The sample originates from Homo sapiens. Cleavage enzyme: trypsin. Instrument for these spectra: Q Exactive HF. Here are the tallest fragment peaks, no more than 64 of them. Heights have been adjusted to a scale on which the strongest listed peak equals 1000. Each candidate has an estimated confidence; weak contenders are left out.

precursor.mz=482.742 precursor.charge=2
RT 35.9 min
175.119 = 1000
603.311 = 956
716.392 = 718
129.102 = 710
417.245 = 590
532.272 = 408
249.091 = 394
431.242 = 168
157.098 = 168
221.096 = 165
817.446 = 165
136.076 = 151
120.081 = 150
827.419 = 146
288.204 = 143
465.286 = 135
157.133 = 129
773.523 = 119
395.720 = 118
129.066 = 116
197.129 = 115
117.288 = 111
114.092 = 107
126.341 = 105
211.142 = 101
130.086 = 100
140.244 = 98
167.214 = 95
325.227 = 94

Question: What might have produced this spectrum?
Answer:
1. M(+15.99)TLADIER, 0.99

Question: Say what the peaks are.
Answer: 175.119 y1; 221.096 a2; 249.091 b2; 417.245 y3; 532.272 y4; 603.311 y5; 716.392 y6; 817.446 y7

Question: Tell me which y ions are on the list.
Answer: y1, y3, y4, y5, y6 and y7.

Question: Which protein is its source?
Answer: Electrogenic aspartate/glutamate antiporter SLC25A13, mitochondrial (SLC25A13, Q9UJS0), residues 285 to 292.

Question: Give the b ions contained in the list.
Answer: b2.